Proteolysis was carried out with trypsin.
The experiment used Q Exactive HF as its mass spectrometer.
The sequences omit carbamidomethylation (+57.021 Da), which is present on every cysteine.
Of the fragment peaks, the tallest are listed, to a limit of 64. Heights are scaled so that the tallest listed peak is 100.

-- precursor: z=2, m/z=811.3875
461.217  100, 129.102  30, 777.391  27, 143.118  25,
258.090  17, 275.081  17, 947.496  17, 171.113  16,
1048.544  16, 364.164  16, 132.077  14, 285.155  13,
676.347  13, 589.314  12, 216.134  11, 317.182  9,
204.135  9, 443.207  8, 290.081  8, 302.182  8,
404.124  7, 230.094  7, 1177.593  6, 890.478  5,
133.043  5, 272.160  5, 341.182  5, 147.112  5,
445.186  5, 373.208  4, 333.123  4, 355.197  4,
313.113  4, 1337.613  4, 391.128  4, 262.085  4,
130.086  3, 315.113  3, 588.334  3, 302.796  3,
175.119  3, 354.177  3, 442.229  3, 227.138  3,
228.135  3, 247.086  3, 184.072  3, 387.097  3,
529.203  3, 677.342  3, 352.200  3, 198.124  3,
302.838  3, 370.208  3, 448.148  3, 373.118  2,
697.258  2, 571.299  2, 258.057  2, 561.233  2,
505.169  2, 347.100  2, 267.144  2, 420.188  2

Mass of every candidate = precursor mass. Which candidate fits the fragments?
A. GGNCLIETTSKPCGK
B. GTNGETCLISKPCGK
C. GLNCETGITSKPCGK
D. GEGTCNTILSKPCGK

The peptide is GLNCETGITSKPCGK (C). Ion types: b and y; matched: 7 for A, 6 for B, 15 for C and 7 for D.

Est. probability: 0.99
Fragment assignments: 461.217 (y4), 129.102 (y1-H2O), 777.391 (y7), 143.118 (a2), 258.090 (PC internal), 275.081 (NC internal), 947.496 (y9), 171.113 (b2), 1048.544 (y10), 364.164 (y3), 285.155 (b3), 676.347 (y6), 589.314 (y5), 216.134 (SK internal), 317.182 (TSK internal), 204.135 (y2), 443.207 (y4-H2O), 290.081 (CE internal), 404.124 (NCE internal), 230.094 (PC-CO internal), 1177.593 (y11), 890.478 (y8), 133.043 (imm(C(cam))), 272.160 (TGI internal), 147.112 (y1), 445.186 (b4), 373.208 (TGIT internal), 1337.613 (y12), 391.128 (CET internal), 262.085 (CE-CO internal), 130.086 (y1-NH3), 315.113 (PCG internal), 228.135 (LN internal), 247.086 (NC-CO internal), 198.124 (SK-H2O internal), 448.148 (CETG internal), 373.118 (CET-H2O internal), 505.169 (NCET internal), 267.144 (b3-H2O)